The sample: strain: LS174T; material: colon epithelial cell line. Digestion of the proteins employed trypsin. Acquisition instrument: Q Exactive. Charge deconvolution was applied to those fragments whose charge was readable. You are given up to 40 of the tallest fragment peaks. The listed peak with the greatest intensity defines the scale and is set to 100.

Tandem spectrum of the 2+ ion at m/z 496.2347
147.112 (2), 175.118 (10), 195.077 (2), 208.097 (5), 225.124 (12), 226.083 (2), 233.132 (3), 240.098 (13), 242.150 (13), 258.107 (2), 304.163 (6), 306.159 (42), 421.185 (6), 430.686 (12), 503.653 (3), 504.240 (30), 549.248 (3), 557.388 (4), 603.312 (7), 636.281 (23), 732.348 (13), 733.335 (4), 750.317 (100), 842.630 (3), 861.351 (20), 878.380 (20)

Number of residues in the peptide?
Residues: 8.

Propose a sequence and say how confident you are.
* IQNSQDMR (confident, 99%)

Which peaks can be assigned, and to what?
175.118 y1, 306.159 y2, 421.185 y3, 549.248 y4, 636.281 y5, 750.317 y6, 878.380 y7, 242.150 b2, 861.351 y7-NH3, 430.686 y7-H2O^2, 225.124 b2-NH3

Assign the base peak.
The ion y6 accounts for m/z 750.317: the last 6 residues (NSQDMR), charge 1+.